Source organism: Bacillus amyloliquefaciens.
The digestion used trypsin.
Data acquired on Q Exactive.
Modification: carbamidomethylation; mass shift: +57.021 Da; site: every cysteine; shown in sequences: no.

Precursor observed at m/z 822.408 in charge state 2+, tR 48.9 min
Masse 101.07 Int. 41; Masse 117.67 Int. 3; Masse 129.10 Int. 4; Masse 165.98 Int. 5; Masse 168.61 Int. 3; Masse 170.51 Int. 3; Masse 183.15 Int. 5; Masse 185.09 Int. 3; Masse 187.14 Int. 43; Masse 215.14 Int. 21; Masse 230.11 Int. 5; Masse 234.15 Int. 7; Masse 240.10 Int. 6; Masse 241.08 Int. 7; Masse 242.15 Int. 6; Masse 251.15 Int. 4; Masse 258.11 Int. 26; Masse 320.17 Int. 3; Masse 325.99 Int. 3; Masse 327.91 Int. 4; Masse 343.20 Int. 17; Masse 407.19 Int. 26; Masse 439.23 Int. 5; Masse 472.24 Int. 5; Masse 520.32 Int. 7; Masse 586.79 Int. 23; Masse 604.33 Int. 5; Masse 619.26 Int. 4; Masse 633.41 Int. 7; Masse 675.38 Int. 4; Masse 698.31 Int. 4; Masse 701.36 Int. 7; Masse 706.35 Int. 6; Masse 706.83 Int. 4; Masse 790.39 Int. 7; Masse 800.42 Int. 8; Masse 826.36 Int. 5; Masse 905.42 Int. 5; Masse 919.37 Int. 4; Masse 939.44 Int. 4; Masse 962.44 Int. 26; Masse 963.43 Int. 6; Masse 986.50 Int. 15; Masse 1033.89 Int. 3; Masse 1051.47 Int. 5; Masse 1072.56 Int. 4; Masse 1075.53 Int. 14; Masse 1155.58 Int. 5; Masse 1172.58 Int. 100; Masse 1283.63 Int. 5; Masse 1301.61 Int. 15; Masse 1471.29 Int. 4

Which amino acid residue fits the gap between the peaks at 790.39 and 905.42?
Gap of 115.03 observed, consistent with residue mass 115.03 for aspartate (D).

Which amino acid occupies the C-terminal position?
Lysine (K)

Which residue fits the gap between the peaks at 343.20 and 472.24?
The interval measures 129.04 and matches glutamate (E), residue mass 129.04.

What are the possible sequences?
TLQEPLGDDAEQLSK - firm

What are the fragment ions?
101.07,immonium Q
129.10,y1-H2O+
187.14,a2+
215.14,b2+
230.11,int(QE-CO)
234.15,y2+
240.10,int(QE-H2O)
242.15,int(LQ)
258.11,int(QE)
343.20,b3+
472.24,b4+
586.79,y11++
604.33,y5+
706.35,y13-H2O++
706.83,y13-NH3++
790.39,y7+
905.42,y8+
962.44,y9+
1075.53,y10+
1172.58,y11+
1301.61,y12+

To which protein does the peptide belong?
Carboxylic ester hydrolase (PV946_05285, A0AAP3YD33), residues 412 to 426.